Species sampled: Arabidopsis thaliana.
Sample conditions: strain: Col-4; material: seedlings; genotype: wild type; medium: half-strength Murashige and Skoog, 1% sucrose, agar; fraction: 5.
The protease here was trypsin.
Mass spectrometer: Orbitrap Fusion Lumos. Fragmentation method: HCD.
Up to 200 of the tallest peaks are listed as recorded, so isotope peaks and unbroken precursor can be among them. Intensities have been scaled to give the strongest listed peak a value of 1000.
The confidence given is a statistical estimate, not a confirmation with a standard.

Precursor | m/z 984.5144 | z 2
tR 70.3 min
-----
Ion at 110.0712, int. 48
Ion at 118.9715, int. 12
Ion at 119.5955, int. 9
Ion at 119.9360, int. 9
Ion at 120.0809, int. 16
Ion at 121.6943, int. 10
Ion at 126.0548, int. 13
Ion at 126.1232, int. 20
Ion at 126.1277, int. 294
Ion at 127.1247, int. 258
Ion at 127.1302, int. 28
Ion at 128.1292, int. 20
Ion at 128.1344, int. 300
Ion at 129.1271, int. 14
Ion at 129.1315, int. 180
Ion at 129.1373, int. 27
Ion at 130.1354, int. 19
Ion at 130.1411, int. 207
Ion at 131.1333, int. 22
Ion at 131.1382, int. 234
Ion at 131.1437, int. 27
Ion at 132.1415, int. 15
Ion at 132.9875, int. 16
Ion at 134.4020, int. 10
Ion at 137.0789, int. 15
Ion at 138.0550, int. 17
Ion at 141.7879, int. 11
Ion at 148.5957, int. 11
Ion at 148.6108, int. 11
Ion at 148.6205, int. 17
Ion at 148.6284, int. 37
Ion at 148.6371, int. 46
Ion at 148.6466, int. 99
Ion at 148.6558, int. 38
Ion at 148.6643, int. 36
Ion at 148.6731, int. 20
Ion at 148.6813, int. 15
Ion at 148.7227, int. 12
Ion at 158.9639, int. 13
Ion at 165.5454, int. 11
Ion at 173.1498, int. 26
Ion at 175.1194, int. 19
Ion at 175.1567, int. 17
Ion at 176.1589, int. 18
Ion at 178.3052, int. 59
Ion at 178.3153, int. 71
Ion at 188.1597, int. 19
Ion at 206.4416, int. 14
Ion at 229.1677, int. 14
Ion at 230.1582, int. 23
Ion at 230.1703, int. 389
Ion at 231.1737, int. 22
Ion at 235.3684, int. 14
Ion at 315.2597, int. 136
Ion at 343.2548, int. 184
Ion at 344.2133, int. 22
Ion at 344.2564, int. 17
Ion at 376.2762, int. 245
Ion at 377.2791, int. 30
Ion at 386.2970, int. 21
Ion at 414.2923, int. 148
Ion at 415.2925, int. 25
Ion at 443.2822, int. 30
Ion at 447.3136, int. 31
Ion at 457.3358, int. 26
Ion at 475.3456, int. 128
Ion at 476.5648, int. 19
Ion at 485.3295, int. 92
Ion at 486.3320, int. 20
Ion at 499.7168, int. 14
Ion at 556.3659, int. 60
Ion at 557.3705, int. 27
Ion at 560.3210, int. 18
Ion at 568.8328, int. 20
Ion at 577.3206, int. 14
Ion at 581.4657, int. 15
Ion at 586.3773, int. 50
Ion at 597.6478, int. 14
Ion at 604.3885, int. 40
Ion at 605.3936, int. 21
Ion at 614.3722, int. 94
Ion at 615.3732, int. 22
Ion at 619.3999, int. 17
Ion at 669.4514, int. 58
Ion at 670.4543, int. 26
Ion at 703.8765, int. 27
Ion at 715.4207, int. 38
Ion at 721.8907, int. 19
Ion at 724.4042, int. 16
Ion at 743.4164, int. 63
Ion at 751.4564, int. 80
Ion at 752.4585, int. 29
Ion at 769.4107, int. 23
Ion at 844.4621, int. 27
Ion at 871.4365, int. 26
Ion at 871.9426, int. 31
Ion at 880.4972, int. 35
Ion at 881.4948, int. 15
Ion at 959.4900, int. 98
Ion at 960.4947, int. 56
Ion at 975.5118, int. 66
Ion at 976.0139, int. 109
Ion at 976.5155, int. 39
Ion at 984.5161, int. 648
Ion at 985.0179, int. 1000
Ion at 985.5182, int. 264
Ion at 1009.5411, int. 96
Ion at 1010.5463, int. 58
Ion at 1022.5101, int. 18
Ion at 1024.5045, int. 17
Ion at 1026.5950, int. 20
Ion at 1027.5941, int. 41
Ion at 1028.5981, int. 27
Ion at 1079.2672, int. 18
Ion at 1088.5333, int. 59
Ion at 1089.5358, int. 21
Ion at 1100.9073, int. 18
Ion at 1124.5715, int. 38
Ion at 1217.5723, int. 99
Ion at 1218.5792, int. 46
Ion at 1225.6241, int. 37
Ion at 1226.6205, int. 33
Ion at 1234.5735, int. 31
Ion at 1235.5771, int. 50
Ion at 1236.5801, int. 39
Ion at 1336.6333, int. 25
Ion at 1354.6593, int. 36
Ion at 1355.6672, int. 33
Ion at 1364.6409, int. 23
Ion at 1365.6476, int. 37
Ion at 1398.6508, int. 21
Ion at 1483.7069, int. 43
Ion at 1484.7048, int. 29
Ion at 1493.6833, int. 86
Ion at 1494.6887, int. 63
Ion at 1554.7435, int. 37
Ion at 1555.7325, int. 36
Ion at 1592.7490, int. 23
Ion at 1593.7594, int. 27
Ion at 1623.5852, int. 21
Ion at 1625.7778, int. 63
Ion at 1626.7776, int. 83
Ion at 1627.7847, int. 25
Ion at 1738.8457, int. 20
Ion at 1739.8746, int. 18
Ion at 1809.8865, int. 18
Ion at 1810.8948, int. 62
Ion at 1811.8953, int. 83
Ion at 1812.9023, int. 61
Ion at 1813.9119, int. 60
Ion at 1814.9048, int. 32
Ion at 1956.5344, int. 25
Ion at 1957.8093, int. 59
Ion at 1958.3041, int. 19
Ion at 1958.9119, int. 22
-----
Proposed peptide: [+229.1629]-IAAEETDEEFEVK[+229.1629], secure, 99%
Calculated mass: 1967.0141 Da
Precursor mass error: +0.1 ppm
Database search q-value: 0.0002
Observed mass: 1967.014 Da
Order taken from the database: none
Annotated peaks: 376.28 y1; 475.35 y2; 604.39 y3; 751.46 y4; 880.50 y5; 1009.54 y6; 1124.57 y7; 1225.62 y8; 1354.66 y9; 1483.71 y10; 1554.74 y11; 1625.78 y12; 343.25 b1; 414.29 b2; 485.33 b3; 614.37 b4; 743.42 b5; 844.46 b6; 959.49 b7; 1088.53 b8; 1217.57 b9; 1364.64 b10; 1493.68 b11; 1592.75 b12; 586.38 y3-H2O; 315.26 a1; 386.30 a2; 457.34 a3; 715.42 a5; 975.51 precursor-H2O++; 984.52 precursor++; 120.08 imm. F; 230.17 cleaved tag; 126.12 reporter; 126.13 reporter; 127.12 reporter; 127.13 reporter; 128.13 reporter; 128.13 reporter; 129.13 reporter; 129.13 reporter; 129.14 reporter; 130.14 reporter; 130.14 reporter; 131.13 reporter; 131.14 reporter; 131.14 reporter; 132.14 reporter iso1; 231.17 cleaved tag iso1; 344.26 b1 iso1; 377.28 y1 iso1; 415.29 b2 iso1; 486.33 b3 iso1; 605.39 y3 iso1; 615.37 b4 iso1; 752.46 y4 iso1; 881.49 y5 iso1; 960.49 b7 iso1; 976.01 precursor-H2O++ iso1; 976.52 precursor-H2O++ iso2; 985.02 precursor++ iso1; 985.52 precursor++ iso2; 1010.55 y6 iso1; 1089.54 b8 iso1; 1218.58 b9 iso1; 1226.62 y8 iso1; 1355.67 y9 iso1; 1365.65 b10 iso1; 1484.70 y10 iso1; 1494.69 b11 iso1; 1593.76 b12 iso1; 1626.78 y12 iso1; 1627.78 y12 iso2